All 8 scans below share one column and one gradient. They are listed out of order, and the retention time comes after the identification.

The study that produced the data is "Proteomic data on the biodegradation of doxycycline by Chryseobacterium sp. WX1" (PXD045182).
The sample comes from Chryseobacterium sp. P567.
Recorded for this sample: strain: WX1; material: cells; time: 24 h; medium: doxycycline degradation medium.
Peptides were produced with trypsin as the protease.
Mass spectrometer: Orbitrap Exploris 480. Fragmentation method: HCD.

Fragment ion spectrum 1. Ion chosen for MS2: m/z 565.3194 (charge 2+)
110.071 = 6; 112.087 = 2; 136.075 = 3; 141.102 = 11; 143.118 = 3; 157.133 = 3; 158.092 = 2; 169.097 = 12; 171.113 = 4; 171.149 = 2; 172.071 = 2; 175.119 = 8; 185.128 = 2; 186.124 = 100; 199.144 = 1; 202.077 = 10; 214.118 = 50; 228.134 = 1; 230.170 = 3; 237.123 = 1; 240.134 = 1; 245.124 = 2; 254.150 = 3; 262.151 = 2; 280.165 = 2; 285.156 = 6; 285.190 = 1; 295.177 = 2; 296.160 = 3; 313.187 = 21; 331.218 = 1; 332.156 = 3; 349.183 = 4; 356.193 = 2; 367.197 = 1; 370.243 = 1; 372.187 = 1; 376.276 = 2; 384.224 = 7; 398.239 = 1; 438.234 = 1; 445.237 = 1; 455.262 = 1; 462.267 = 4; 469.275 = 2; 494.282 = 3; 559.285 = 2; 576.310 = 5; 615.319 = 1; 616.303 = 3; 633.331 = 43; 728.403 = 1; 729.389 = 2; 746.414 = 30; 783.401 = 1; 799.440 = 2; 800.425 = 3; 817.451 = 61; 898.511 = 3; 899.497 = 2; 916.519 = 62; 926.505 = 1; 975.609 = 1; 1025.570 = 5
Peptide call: NVVAIGNLSSR (0.99)
Fragment assignments:
110.071 = 6 <n/a>; 112.087 = 2 <immonium R-NH3>; 136.075 = 3 <n/a>; 141.102 = 11 <n/a>; 143.118 = 3 <internal VA-CO>; 157.133 = 3 <internal AI-CO>; 158.092 = 2 <y1-NH3>; 169.097 = 12 <n/a>; 171.113 = 4 <internal VA>; 171.149 = 2 <internal VV-CO>; 172.071 = 2 <internal GN>; 175.119 = 8 <y1>; 185.128 = 2 <internal AI>; 186.124 = 100 <a2>; 199.144 = 1 <internal VV>; 202.077 = 10 <n/a>; 214.118 = 50 <b2>; 228.134 = 1 <internal NL>; 230.170 = 3 <n/a>; 237.123 = 1 <n/a>; 240.134 = 1 <n/a>; 245.124 = 2 <y2-NH3>; 254.150 = 3 <n/a>; 262.151 = 2 <y2>; 280.165 = 2 <n/a>; 285.156 = 6 <internal IGN>; 285.190 = 1 <a3>; 295.177 = 2 <b3-H2O>; 296.160 = 3 <b3-NH3>; 313.187 = 21 <b3>; 331.218 = 1 <n/a>; 332.156 = 3 <y3-NH3>; 349.183 = 4 <y3>; 356.193 = 2 <internal AIGN>; 367.197 = 1 <b4-NH3>; 370.243 = 1 <n/a>; 372.187 = 1 <internal GNLS>; 376.276 = 2 <n/a>; 384.224 = 7 <b4>; 398.239 = 1 <internal IGNL>; 438.234 = 1 <n/a>; 445.237 = 1 <y4-NH3>; 455.262 = 1 <n/a>; 462.267 = 4 <y4>; 469.275 = 2 <n/a>; 494.282 = 3 <n/a>; 559.285 = 2 <y5-NH3>; 576.310 = 5 <y5>; 615.319 = 1 <y6-H2O>; 616.303 = 3 <y6-NH3>; 633.331 = 43 <y6>; 728.403 = 1 <y7-H2O>; 729.389 = 2 <y7-NH3>; 746.414 = 30 <y7>; 783.401 = 1 <n/a>; 799.440 = 2 <y8-H2O>; 800.425 = 3 <y8-NH3>; 817.451 = 61 <y8>; 898.511 = 3 <y9-H2O>; 899.497 = 2 <y9-NH3>; 916.519 = 62 <y9>; 926.505 = 1 <n/a>; 975.609 = 1 <n/a>; 1025.570 = 5 <n/a>
RT: 22.0 min

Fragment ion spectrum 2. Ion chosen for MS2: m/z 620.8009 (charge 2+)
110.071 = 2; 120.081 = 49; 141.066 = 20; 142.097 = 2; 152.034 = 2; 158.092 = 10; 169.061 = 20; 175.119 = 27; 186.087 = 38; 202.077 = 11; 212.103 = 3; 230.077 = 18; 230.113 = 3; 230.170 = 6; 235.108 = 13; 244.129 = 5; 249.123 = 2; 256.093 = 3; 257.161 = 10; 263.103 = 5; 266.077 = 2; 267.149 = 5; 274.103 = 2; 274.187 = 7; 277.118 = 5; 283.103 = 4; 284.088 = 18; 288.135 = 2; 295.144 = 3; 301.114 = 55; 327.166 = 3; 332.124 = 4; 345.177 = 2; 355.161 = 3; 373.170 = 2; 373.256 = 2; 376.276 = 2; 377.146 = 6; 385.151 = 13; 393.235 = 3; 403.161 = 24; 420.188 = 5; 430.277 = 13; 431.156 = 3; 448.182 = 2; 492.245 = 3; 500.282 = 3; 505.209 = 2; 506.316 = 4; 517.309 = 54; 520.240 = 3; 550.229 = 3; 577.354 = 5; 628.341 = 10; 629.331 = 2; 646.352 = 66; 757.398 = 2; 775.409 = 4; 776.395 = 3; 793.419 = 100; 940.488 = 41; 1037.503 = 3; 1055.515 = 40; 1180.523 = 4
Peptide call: ANDFFESGVVR (0.99)
Fragment assignments:
110.071 = 2 <n/a>; 120.081 = 49 <immonium F>; 141.066 = 20 <n/a>; 142.097 = 2 <n/a>; 152.034 = 2 <n/a>; 158.092 = 10 <a2>; 169.061 = 20 <b2-NH3>; 175.119 = 27 <y1>; 186.087 = 38 <b2>; 202.077 = 11 <n/a>; 212.103 = 3 <n/a>; 230.077 = 18 <internal ND>; 230.113 = 3 <n/a>; 230.170 = 6 <n/a>; 235.108 = 13 <internal DF-CO>; 244.129 = 5 <internal SGV>; 249.123 = 2 <internal FE-CO>; 256.093 = 3 <internal ESG-H2O>; 257.161 = 10 <y2-NH3>; 263.103 = 5 <internal DF>; 266.077 = 2 <n/a>; 267.149 = 5 <internal FF-CO>; 274.103 = 2 <internal ESG>; 274.187 = 7 <y2>; 277.118 = 5 <internal FE>; 283.103 = 4 <b3-H2O>; 284.088 = 18 <b3-NH3>; 288.135 = 2 <n/a>; 295.144 = 3 <internal FF>; 301.114 = 55 <b3>; 327.166 = 3 <n/a>; 332.124 = 4 <n/a>; 345.177 = 2 <n/a>; 355.161 = 3 <n/a>; 373.170 = 2 <internal ESGV>; 373.256 = 2 <y3>; 376.276 = 2 <n/a>; 377.146 = 6 <internal NDF>; 385.151 = 13 <n/a>; 393.235 = 3 <n/a>; 403.161 = 24 <n/a>; 420.188 = 5 <a4>; 430.277 = 13 <y4>; 431.156 = 3 <b4-NH3>; 448.182 = 2 <b4>; 492.245 = 3 <n/a>; 500.282 = 3 <y5-NH3>; 505.209 = 2 <n/a>; 506.316 = 4 <n/a>; 517.309 = 54 <y5>; 520.240 = 3 <n/a>; 550.229 = 3 <n/a>; 577.354 = 5 <n/a>; 628.341 = 10 <y6-H2O>; 629.331 = 2 <y6-NH3>; 646.352 = 66 <y6>; 757.398 = 2 <n/a>; 775.409 = 4 <y7-H2O>; 776.395 = 3 <y7-NH3>; 793.419 = 100 <y7>; 940.488 = 41 <y8>; 1037.503 = 3 <y9-H2O>; 1055.515 = 40 <y9>; 1180.523 = 4 <n/a>
RT: 27.2 min

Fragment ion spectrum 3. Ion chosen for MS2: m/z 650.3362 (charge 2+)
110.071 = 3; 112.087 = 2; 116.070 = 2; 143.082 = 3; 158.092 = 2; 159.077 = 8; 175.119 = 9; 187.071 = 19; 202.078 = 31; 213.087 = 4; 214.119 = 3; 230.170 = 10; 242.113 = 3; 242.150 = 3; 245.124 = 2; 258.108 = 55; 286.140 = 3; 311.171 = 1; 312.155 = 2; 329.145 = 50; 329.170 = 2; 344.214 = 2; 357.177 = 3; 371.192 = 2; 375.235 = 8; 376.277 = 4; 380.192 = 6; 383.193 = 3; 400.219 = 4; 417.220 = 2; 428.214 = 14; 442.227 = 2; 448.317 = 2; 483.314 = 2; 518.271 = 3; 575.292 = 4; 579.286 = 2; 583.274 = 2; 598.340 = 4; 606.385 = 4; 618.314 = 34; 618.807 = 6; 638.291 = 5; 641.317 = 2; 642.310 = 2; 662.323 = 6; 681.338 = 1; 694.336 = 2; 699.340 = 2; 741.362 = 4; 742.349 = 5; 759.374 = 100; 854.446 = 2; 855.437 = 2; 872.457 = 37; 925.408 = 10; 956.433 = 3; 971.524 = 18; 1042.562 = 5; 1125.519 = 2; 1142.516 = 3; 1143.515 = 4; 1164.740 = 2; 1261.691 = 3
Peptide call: DAAAVLPSGTGGQR (0.99)
Fragment assignments:
110.071 = 3 <n/a>; 112.087 = 2 <immonium R-NH3>; 116.070 = 2 <n/a>; 143.082 = 3 <internal AA>; 158.092 = 2 <y1-NH3>; 159.077 = 8 <a2>; 175.119 = 9 <y1>; 187.071 = 19 <b2>; 202.078 = 31 <n/a>; 213.087 = 4 <n/a>; 214.119 = 3 <internal AAA>; 230.170 = 10 <n/a>; 242.113 = 3 <internal PSG>; 242.150 = 3 <internal AAV>; 245.124 = 2 <n/a>; 258.108 = 55 <b3>; 286.140 = 3 <n/a>; 311.171 = 1 <n/a>; 312.155 = 2 <n/a>; 329.145 = 50 <b4>; 329.170 = 2 <n/a>; 344.214 = 2 <n/a>; 357.177 = 3 <n/a>; 371.192 = 2 <n/a>; 375.235 = 8 <n/a>; 376.277 = 4 <n/a>; 380.192 = 6 <y8^2+>; 383.193 = 3 <n/a>; 400.219 = 4 <a5>; 417.220 = 2 <y4>; 428.214 = 14 <b5>; 442.227 = 2 <n/a>; 448.317 = 2 <n/a>; 483.314 = 2 <n/a>; 518.271 = 3 <y5>; 575.292 = 4 <y6>; 579.286 = 2 <n/a>; 583.274 = 2 <n/a>; 598.340 = 4 <n/a>; 606.385 = 4 <n/a>; 618.314 = 34 <n/a>; 618.807 = 6 <n/a>; 638.291 = 5 <n/a>; 641.317 = 2 <n/a>; 642.310 = 2 <n/a>; 662.323 = 6 <y7>; 681.338 = 1 <n/a>; 694.336 = 2 <n/a>; 699.340 = 2 <n/a>; 741.362 = 4 <y8-H2O>; 742.349 = 5 <y8-NH3>; 759.374 = 100 <y8>; 854.446 = 2 <y9-H2O>; 855.437 = 2 <y9-NH3>; 872.457 = 37 <y9>; 925.408 = 10 <n/a>; 956.433 = 3 <n/a>; 971.524 = 18 <y10>; 1042.562 = 5 <y11>; 1125.519 = 2 <n/a>; 1142.516 = 3 <n/a>; 1143.515 = 4 <n/a>; 1164.740 = 2 <n/a>; 1261.691 = 3 <n/a>
RT: 16.3 min

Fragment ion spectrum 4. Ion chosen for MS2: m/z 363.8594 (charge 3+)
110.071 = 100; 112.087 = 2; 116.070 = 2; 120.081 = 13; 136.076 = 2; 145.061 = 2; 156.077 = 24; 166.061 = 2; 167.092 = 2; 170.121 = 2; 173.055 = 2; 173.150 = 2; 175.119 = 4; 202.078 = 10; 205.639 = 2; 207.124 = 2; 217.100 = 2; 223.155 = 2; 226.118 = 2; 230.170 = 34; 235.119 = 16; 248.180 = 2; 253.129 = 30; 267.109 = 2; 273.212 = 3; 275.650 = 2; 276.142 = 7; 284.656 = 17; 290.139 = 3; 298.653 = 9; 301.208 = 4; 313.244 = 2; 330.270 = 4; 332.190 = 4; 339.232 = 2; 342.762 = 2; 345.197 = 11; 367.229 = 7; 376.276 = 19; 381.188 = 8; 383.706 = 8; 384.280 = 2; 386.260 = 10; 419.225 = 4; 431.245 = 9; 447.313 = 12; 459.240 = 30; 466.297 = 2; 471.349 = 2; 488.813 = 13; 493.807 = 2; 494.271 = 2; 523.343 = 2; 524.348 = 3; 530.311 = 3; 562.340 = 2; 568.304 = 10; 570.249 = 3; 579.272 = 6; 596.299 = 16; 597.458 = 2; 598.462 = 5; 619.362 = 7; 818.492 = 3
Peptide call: (tmt)-DNHIGAPH (0.99)
Fragment assignments:
110.071 = 100 <immonium H>; 112.087 = 2 <n/a>; 116.070 = 2 <n/a>; 120.081 = 13 <n/a>; 136.076 = 2 <n/a>; 145.061 = 2 <n/a>; 156.077 = 24 <y1>; 166.061 = 2 <n/a>; 167.092 = 2 <n/a>; 170.121 = 2 <n/a>; 173.055 = 2 <n/a>; 173.150 = 2 <n/a>; 175.119 = 4 <n/a>; 202.078 = 10 <n/a>; 205.639 = 2 <n/a>; 207.124 = 2 <n/a>; 217.100 = 2 <n/a>; 223.155 = 2 <n/a>; 226.118 = 2 <internal GAP>; 230.170 = 34 <cleaved tag>; 235.119 = 16 <y2-H2O>; 248.180 = 2 <n/a>; 253.129 = 30 <y2>; 267.109 = 2 <n/a>; 273.212 = 3 <n/a>; 275.650 = 2 <n/a>; 276.142 = 7 <n/a>; 284.656 = 17 <n/a>; 290.139 = 3 <b3-NH3^2+>; 298.653 = 9 <b3^2+>; 301.208 = 4 <n/a>; 313.244 = 2 <n/a>; 330.270 = 4 <n/a>; 332.190 = 4 <n/a>; 339.232 = 2 <n/a>; 342.762 = 2 <n/a>; 345.197 = 11 <b1>; 367.229 = 7 <n/a>; 376.276 = 19 <n/a>; 381.188 = 8 <y4>; 383.706 = 8 <b5^2+>; 384.280 = 2 <n/a>; 386.260 = 10 <n/a>; 419.225 = 4 <b6^2+>; 431.245 = 9 <a2>; 447.313 = 12 <n/a>; 459.240 = 30 <b2>; 466.297 = 2 <n/a>; 471.349 = 2 <n/a>; 488.813 = 13 <n/a>; 493.807 = 2 <n/a>; 494.271 = 2 <y5>; 523.343 = 2 <n/a>; 524.348 = 3 <n/a>; 530.311 = 3 <n/a>; 562.340 = 2 <n/a>; 568.304 = 10 <a3>; 570.249 = 3 <n/a>; 579.272 = 6 <b3-NH3>; 596.299 = 16 <b3>; 597.458 = 2 <n/a>; 598.462 = 5 <n/a>; 619.362 = 7 <n/a>; 818.492 = 3 <n/a>
RT: 10.6 min

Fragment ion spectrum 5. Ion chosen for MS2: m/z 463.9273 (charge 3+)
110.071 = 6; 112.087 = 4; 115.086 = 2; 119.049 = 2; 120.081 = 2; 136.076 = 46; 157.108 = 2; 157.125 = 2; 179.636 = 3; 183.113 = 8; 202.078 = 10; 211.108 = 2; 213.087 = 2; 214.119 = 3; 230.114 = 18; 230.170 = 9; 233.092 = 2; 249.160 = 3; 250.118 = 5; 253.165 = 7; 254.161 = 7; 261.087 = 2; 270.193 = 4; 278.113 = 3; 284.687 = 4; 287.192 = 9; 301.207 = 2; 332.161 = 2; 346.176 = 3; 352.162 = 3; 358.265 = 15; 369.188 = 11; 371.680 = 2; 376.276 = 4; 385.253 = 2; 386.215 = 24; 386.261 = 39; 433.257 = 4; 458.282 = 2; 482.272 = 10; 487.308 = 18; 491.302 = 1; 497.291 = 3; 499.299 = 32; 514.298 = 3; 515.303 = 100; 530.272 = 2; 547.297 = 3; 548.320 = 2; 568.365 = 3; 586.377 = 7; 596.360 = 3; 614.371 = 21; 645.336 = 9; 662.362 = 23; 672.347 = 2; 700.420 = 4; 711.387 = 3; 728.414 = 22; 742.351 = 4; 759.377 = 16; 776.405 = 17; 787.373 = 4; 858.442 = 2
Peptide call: (tmt)-GVEVNYIRPN (0.99)
Fragment assignments:
110.071 = 6 <n/a>; 112.087 = 4 <immonium R-NH3>; 115.086 = 2 <n/a>; 119.049 = 2 <n/a>; 120.081 = 2 <n/a>; 136.076 = 46 <immonium Y>; 157.108 = 2 <n/a>; 157.125 = 2 <n/a>; 179.636 = 3 <n/a>; 183.113 = 8 <n/a>; 202.078 = 10 <n/a>; 211.108 = 2 <n/a>; 213.087 = 2 <y2-NH3>; 214.119 = 3 <internal VN>; 230.114 = 18 <y2>; 230.170 = 9 <cleaved tag>; 233.092 = 2 <n/a>; 249.160 = 3 <n/a>; 250.118 = 5 <internal NY-CO>; 253.165 = 7 <n/a>; 254.161 = 7 <internal RP>; 261.087 = 2 <n/a>; 270.193 = 4 <internal IR>; 278.113 = 3 <internal NY>; 284.687 = 4 <n/a>; 287.192 = 9 <b1>; 301.207 = 2 <n/a>; 332.161 = 2 <n/a>; 346.176 = 3 <n/a>; 352.162 = 3 <n/a>; 358.265 = 15 <a2>; 369.188 = 11 <y3-NH3>; 371.680 = 2 <n/a>; 376.276 = 4 <n/a>; 385.253 = 2 <n/a>; 386.215 = 24 <y3>; 386.261 = 39 <b2>; 433.257 = 4 <internal YIR>; 458.282 = 2 <n/a>; 482.272 = 10 <y4-NH3>; 487.308 = 18 <a3>; 491.302 = 1 <n/a>; 497.291 = 3 <b3-H2O>; 499.299 = 32 <y4>; 514.298 = 3 <n/a>; 515.303 = 100 <b3>; 530.272 = 2 <n/a>; 547.297 = 3 <internal NYIR>; 548.320 = 2 <n/a>; 568.365 = 3 <n/a>; 586.377 = 7 <a4>; 596.360 = 3 <b4-H2O>; 614.371 = 21 <b4>; 645.336 = 9 <y5-NH3>; 662.362 = 23 <y5>; 672.347 = 2 <n/a>; 700.420 = 4 <a5>; 711.387 = 3 <b5-NH3>; 728.414 = 22 <b5>; 742.351 = 4 <n/a>; 759.377 = 16 <y6-NH3>; 776.405 = 17 <y6>; 787.373 = 4 <n/a>; 858.442 = 2 <y7-NH3>
RT: 26.2 min

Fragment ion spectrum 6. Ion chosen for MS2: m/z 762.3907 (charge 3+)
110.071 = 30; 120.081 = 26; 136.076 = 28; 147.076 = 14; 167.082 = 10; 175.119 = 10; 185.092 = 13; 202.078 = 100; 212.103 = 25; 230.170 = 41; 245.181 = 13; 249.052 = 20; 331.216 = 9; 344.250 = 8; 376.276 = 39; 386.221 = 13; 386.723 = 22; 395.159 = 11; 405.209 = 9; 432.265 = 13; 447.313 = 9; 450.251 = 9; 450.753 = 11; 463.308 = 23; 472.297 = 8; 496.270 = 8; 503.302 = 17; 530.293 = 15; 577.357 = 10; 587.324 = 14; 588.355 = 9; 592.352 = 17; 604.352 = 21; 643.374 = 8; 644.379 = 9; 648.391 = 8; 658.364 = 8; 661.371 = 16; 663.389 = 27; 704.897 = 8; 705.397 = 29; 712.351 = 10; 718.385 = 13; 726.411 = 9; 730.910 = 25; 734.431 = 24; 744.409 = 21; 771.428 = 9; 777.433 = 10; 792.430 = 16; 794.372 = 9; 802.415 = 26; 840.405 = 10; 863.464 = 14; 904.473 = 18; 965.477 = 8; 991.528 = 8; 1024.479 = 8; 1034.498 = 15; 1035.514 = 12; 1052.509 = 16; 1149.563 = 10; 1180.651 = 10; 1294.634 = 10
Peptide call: (tmt)-EIN(deam)SQYSLEQAEAESK(tmt) (0.98)
Fragment assignments:
110.071 = 30 <n/a>; 120.081 = 26 <n/a>; 136.076 = 28 <immonium Y>; 147.076 = 14 <n/a>; 167.082 = 10 <n/a>; 175.119 = 10 <n/a>; 185.092 = 13 <n/a>; 202.078 = 100 <n/a>; 212.103 = 25 <n/a>; 230.170 = 41 <cleaved tag>; 245.181 = 13 <n/a>; 249.052 = 20 <n/a>; 331.216 = 9 <a1>; 344.250 = 8 <n/a>; 376.276 = 39 <y1>; 386.221 = 13 <n/a>; 386.723 = 22 <n/a>; 395.159 = 11 <n/a>; 405.209 = 9 <n/a>; 432.265 = 13 <n/a>; 447.313 = 9 <n/a>; 450.251 = 9 <n/a>; 450.753 = 11 <n/a>; 463.308 = 23 <y2>; 472.297 = 8 <b2>; 496.270 = 8 <y7^2+>; 503.302 = 17 <n/a>; 530.293 = 15 <n/a>; 577.357 = 10 <n/a>; 587.324 = 14 <b3>; 588.355 = 9 <n/a>; 592.352 = 17 <y3>; 604.352 = 21 <n/a>; 643.374 = 8 <n/a>; 644.379 = 9 <n/a>; 648.391 = 8 <n/a>; 658.364 = 8 <n/a>; 661.371 = 16 <n/a>; 663.389 = 27 <y4>; 704.897 = 8 <n/a>; 705.397 = 29 <n/a>; 712.351 = 10 <n/a>; 718.385 = 13 <n/a>; 726.411 = 9 <n/a>; 730.910 = 25 <n/a>; 734.431 = 24 <n/a>; 744.409 = 21 <n/a>; 771.428 = 9 <n/a>; 777.433 = 10 <n/a>; 792.430 = 16 <y5>; 794.372 = 9 <n/a>; 802.415 = 26 <b5>; 840.405 = 10 <n/a>; 863.464 = 14 <y6>; 904.473 = 18 <n/a>; 965.477 = 8 <b6>; 991.528 = 8 <y7>; 1024.479 = 8 <n/a>; 1034.498 = 15 <b7-H2O>; 1035.514 = 12 <n/a>; 1052.509 = 16 <b7>; 1149.563 = 10 <n/a>; 1180.651 = 10 <n/a>; 1294.634 = 10 <b9>
RT: 30.2 min

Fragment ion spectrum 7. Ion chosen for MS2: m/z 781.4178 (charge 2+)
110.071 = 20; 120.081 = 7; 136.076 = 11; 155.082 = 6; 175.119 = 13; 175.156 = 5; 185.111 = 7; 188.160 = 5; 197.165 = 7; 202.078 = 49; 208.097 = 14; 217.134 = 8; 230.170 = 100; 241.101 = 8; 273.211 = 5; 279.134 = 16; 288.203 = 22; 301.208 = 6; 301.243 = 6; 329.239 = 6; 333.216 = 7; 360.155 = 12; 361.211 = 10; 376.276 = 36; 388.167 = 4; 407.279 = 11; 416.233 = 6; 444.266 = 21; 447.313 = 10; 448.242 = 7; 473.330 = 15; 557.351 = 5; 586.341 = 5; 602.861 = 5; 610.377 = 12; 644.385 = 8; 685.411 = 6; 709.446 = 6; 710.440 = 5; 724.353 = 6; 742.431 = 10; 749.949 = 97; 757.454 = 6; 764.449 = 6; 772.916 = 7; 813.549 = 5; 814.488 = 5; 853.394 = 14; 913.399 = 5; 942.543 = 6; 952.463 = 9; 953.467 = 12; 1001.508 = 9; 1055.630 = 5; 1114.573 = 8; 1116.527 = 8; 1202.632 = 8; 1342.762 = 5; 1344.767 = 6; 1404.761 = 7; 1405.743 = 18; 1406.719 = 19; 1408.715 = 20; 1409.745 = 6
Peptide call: (tmt)-MSFEEVYAK(tmt) (0.99)
Fragment assignments:
110.071 = 20 <n/a>; 120.081 = 7 <immonium F>; 136.076 = 11 <immonium Y>; 155.082 = 6 <n/a>; 175.119 = 13 <n/a>; 175.156 = 5 <n/a>; 185.111 = 7 <n/a>; 188.160 = 5 <n/a>; 197.165 = 7 <n/a>; 202.078 = 49 <n/a>; 208.097 = 14 <n/a>; 217.134 = 8 <n/a>; 230.170 = 100 <cleaved tag>; 241.101 = 8 <n/a>; 273.211 = 5 <n/a>; 279.134 = 16 <n/a>; 288.203 = 22 <n/a>; 301.208 = 6 <n/a>; 301.243 = 6 <n/a>; 329.239 = 6 <n/a>; 333.216 = 7 <a1>; 360.155 = 12 <n/a>; 361.211 = 10 <b1>; 376.276 = 36 <y1>; 388.167 = 4 <n/a>; 407.279 = 11 <n/a>; 416.233 = 6 <n/a>; 444.266 = 21 <n/a>; 447.313 = 10 <y2>; 448.242 = 7 <b2>; 473.330 = 15 <n/a>; 557.351 = 5 <n/a>; 586.341 = 5 <n/a>; 602.861 = 5 <n/a>; 610.377 = 12 <y3>; 644.385 = 8 <n/a>; 685.411 = 6 <n/a>; 709.446 = 6 <y4>; 710.440 = 5 <n/a>; 724.353 = 6 <b4>; 742.431 = 10 <n/a>; 749.949 = 97 <n/a>; 757.454 = 6 <n/a>; 764.449 = 6 <n/a>; 772.916 = 7 <n/a>; 813.549 = 5 <n/a>; 814.488 = 5 <n/a>; 853.394 = 14 <b5>; 913.399 = 5 <n/a>; 942.543 = 6 <n/a>; 952.463 = 9 <b6>; 953.467 = 12 <n/a>; 1001.508 = 9 <n/a>; 1055.630 = 5 <n/a>; 1114.573 = 8 <n/a>; 1116.527 = 8 <n/a>; 1202.632 = 8 <n/a>; 1342.762 = 5 <n/a>; 1344.767 = 6 <n/a>; 1404.761 = 7 <n/a>; 1405.743 = 18 <n/a>; 1406.719 = 19 <n/a>; 1408.715 = 20 <n/a>; 1409.745 = 6 <n/a>
RT: 34.0 min

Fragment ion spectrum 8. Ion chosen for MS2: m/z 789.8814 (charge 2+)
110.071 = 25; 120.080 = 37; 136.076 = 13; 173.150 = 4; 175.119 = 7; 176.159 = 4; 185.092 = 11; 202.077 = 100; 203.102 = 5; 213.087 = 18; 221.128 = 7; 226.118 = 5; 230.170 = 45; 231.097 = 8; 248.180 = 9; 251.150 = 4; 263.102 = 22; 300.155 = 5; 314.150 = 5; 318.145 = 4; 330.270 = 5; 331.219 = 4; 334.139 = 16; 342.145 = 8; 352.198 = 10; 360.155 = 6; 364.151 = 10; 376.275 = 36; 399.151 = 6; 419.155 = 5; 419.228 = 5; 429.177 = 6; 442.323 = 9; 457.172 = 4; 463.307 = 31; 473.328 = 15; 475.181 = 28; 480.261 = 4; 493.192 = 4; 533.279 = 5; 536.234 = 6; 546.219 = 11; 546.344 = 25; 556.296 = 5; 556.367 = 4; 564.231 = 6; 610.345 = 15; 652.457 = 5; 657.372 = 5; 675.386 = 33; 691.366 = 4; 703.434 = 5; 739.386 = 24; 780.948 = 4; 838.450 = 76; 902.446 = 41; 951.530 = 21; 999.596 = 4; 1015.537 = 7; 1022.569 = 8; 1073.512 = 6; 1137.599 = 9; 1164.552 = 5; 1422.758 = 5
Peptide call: ETFDAIYEM(ox)SK(tmt) (0.99)
Fragment assignments:
110.071 = 25 <n/a>; 120.080 = 37 <immonium F>; 136.076 = 13 <immonium Y>; 173.150 = 4 <n/a>; 175.119 = 7 <n/a>; 176.159 = 4 <n/a>; 185.092 = 11 <n/a>; 202.077 = 100 <n/a>; 203.102 = 5 <a2>; 213.087 = 18 <b2-H2O>; 221.128 = 7 <n/a>; 226.118 = 5 <n/a>; 230.170 = 45 <cleaved tag>; 231.097 = 8 <b2>; 248.180 = 9 <n/a>; 251.150 = 4 <n/a>; 263.102 = 22 <n/a>; 300.155 = 5 <internal DAI>; 314.150 = 5 <n/a>; 318.145 = 4 <n/a>; 330.270 = 5 <n/a>; 331.219 = 4 <n/a>; 334.139 = 16 <internal FDA>; 342.145 = 8 <n/a>; 352.198 = 10 <n/a>; 360.155 = 6 <b3-H2O>; 364.151 = 10 <internal TFD>; 376.275 = 36 <y1>; 399.151 = 6 <n/a>; 419.155 = 5 <n/a>; 419.228 = 5 <n/a>; 429.177 = 6 <n/a>; 442.323 = 9 <n/a>; 457.172 = 4 <n/a>; 463.307 = 31 <y2>; 473.328 = 15 <n/a>; 475.181 = 28 <b4-H2O>; 480.261 = 4 <n/a>; 493.192 = 4 <b4>; 533.279 = 5 <n/a>; 536.234 = 6 <a5>; 546.219 = 11 <b5-H2O>; 546.344 = 25 <y3-CH4SO>; 556.296 = 5 <n/a>; 556.367 = 4 <n/a>; 564.231 = 6 <b5>; 610.345 = 15 <y3>; 652.457 = 5 <n/a>; 657.372 = 5 <n/a>; 675.386 = 33 <y4-CH4SO>; 691.366 = 4 <n/a>; 703.434 = 5 <n/a>; 739.386 = 24 <y4>; 780.948 = 4 <n/a>; 838.450 = 76 <y5-CH4SO>; 902.446 = 41 <y5>; 951.530 = 21 <y6-CH4SO>; 999.596 = 4 <n/a>; 1015.537 = 7 <y6>; 1022.569 = 8 <y7-CH4SO>; 1073.512 = 6 <n/a>; 1137.599 = 9 <y8-CH4SO>; 1164.552 = 5 <n/a>; 1422.758 = 5 <n/a>
RT: 29.2 min